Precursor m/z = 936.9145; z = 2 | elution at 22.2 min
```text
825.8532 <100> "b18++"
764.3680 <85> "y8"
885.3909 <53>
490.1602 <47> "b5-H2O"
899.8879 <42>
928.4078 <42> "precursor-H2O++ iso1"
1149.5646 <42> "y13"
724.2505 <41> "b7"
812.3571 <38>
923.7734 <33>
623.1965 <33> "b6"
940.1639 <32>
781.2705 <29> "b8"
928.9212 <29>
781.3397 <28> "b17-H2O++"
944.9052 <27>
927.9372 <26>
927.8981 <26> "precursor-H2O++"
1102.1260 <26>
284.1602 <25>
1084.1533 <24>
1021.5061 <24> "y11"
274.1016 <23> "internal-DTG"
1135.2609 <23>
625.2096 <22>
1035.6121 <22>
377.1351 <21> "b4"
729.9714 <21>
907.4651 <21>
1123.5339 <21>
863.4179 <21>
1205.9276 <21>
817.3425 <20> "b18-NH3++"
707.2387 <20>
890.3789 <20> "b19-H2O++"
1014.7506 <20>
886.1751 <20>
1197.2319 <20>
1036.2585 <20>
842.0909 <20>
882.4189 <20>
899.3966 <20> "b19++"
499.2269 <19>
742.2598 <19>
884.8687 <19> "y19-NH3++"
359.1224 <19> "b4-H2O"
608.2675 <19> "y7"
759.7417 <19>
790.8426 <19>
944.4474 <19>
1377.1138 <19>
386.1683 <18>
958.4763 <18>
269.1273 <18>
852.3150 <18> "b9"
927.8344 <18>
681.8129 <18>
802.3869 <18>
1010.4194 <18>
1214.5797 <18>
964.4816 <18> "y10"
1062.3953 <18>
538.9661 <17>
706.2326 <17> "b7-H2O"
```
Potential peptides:
  SSDSMDTGAGSIREAGGAFG (prob. 0.90)
Molecular formula: C74H117N23O32S | Calculated monoisotopic mass: 1871.7956 Da | Precursor error: +10.1 ppm | Bond coverage: 10 of 19 | Protein: ATPase inhibitor, mitochondrial (Atp5if1, O35143) | Protein positions: 29-48 | Precursor neutral mass: 1871.814 Da

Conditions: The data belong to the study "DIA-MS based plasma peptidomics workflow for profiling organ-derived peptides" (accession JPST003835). The analysed material came from Mus musculus. Recorded for this sample: material: cerebellum; extract: endogenous peptide extract. The workflow contained no protease digestion step. Instrument of acquisition: timsTOF HT.